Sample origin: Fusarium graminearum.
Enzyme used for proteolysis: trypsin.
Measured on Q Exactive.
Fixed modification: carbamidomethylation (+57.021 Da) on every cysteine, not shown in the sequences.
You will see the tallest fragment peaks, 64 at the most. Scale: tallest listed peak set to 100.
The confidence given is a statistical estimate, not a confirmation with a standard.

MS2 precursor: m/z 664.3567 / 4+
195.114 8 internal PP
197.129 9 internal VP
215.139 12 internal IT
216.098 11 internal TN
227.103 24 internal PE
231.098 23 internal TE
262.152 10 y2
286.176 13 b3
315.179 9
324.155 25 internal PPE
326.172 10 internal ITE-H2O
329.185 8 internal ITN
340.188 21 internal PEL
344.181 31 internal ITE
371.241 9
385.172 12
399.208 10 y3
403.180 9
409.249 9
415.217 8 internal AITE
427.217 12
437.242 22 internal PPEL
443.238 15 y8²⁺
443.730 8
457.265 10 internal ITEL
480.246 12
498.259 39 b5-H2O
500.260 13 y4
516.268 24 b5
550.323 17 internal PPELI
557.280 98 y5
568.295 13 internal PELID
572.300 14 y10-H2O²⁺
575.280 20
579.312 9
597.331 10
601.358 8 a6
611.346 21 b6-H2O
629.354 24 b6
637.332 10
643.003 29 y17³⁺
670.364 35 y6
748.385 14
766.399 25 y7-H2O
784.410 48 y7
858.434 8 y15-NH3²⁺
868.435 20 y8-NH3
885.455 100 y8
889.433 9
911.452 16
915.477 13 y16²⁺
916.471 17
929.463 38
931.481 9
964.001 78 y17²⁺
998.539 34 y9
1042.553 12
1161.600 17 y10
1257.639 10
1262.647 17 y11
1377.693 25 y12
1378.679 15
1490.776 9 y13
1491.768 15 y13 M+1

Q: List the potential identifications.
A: TAITELVPPELIDTYITNLGTHSR (0.98)

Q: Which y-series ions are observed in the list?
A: y2, y3, y4, y5, y6, y7, y8, y9, y10, y11, y12, y13, y16 and y17.